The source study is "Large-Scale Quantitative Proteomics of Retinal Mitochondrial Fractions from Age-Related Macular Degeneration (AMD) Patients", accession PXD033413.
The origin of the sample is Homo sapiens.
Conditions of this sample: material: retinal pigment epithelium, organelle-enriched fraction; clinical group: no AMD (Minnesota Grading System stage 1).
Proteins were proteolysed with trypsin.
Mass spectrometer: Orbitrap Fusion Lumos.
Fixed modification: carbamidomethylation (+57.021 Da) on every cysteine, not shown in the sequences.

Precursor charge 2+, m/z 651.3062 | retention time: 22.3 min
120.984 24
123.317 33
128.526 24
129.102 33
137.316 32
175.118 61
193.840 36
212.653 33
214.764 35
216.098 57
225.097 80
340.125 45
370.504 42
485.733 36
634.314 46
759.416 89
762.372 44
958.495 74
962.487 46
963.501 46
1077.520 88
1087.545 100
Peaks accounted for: 175.118 = y1 +R, 634.314 = y6, 762.372 = y7 +Q, 962.487 = y9 +TV, 1077.520 = y10 +D, 225.097 = b2 +SH, 340.125 = b3 +D
Peptide: SHDTVQEAATSR
Certainty: 0.90
Other possibilities: nothing close
Monoisotopic mass: 1300.6008 Da; Share of listed intensity explained: 37%; Bond coverage: 5 of 11; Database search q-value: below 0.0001; Species: Homo sapiens; Stretches of unproven order: S1-H2, T4-V5, E7-S11